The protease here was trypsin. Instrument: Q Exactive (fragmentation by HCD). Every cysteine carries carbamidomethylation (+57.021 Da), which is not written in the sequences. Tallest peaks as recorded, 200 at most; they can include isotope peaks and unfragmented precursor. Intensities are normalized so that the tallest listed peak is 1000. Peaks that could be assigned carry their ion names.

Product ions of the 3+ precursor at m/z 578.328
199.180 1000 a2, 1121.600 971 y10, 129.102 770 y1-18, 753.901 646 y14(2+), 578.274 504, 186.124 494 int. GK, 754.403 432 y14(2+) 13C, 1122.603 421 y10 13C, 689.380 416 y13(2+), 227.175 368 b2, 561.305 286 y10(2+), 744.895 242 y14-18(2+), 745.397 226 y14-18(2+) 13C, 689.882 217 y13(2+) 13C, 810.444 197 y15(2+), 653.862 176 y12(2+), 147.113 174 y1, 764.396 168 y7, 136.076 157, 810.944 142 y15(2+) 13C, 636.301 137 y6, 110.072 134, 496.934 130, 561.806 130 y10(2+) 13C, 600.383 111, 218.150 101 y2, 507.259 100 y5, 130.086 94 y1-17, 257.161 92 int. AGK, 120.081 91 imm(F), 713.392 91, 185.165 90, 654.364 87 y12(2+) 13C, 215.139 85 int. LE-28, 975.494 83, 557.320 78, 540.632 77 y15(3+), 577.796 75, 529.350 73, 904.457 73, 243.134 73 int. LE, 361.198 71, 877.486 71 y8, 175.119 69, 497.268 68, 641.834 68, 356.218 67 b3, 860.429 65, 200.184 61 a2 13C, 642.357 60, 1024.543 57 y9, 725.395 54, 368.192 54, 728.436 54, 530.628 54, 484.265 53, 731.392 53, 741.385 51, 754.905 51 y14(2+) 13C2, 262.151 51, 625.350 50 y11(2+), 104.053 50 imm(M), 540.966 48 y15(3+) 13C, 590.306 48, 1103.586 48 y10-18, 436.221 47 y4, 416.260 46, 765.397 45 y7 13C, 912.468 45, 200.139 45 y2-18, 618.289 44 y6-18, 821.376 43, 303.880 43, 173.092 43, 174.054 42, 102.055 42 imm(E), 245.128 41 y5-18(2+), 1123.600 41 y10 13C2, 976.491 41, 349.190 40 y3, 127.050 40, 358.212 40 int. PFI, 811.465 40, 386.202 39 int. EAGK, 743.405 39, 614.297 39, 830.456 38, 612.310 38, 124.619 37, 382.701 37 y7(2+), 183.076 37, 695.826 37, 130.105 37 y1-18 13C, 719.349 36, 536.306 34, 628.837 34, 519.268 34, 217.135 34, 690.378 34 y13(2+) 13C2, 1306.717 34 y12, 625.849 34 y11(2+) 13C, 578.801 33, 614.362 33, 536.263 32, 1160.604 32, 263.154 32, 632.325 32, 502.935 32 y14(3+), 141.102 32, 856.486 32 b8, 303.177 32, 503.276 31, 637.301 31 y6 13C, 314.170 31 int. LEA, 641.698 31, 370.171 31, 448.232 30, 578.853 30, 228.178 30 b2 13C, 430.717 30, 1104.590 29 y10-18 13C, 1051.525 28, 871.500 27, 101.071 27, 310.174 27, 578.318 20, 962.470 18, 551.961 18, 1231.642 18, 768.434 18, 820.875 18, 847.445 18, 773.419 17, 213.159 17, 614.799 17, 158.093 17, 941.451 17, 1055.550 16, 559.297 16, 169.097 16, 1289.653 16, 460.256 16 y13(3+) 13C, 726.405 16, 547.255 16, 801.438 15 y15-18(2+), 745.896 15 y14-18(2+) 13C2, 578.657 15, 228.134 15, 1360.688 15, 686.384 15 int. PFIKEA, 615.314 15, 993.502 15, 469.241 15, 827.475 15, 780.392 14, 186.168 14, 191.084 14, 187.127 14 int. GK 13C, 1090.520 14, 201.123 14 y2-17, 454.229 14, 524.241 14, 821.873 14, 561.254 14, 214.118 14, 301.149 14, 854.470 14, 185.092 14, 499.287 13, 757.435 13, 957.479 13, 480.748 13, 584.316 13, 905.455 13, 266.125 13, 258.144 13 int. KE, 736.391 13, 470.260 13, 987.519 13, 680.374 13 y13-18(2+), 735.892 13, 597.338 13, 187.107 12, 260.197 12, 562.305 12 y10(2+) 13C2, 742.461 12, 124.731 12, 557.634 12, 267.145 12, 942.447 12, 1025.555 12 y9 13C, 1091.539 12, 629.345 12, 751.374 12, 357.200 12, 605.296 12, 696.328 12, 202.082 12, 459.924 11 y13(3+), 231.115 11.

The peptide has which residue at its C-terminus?
Lysine, K.

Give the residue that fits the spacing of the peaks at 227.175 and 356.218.
The peaks are 129.043 apart, matching glutamate (E) with residue mass 129.043.

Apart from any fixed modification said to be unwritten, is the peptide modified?
No.

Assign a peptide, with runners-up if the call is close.
LLEAGKPFIKEASMAK, 99%
Another precursor seems to contribute: VRISADAM[Oxidation]M[Oxidation]QALLGAR (3+, m/z 578.97): y1 (175.119); y3 (303.177); y4 (416.260); y6 (600.383); b6 (642.357); b7 (713.392); y7 (728.436); b8 (860.429)